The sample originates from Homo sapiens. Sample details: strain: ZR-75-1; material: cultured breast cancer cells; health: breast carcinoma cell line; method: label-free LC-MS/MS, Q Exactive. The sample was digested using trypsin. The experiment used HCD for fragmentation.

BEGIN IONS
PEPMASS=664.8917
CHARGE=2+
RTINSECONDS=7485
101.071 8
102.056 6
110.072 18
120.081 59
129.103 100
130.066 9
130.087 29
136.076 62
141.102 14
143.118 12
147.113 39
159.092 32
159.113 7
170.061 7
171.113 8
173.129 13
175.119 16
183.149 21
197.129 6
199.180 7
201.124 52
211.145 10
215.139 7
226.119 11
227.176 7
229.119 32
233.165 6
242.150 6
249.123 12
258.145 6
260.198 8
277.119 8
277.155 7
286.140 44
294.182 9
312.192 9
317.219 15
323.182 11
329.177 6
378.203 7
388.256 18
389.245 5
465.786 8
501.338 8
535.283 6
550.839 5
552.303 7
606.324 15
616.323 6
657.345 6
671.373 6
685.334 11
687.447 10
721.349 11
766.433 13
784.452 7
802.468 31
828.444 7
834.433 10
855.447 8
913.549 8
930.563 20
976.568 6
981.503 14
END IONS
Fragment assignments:
147.11: y1 +K
260.20: y2 +L
317.22: y3 +G
388.26: y4 +A
501.34: y5 +L
687.45: y7 +SV
802.47: y8 +D
930.56: y9 +K
465.79: y9(2+)
550.84: y11(2+) +GL
229.12: b2 +DL
286.14: b3 +G
828.44: b8
129.10: y1-H2O
130.09: y1-NH3
784.45: y8-H2O
201.12: a2
258.15: a3
242.15: int. LAG
Top candidate: DLGLKDSVLAGLK [99%]
Modified residues: none
Matched intensity: 45%
Bonds covered: 10 of 12
Protein: eEF1A lysine and N-terminal methyltransferase (METTL13, Q8N6R0)
Location: 619-631
Species: Homo sapiens
Precursor neutral mass: 1327.769 Da
Residues the ladder does not order: D1-L2, S7-V8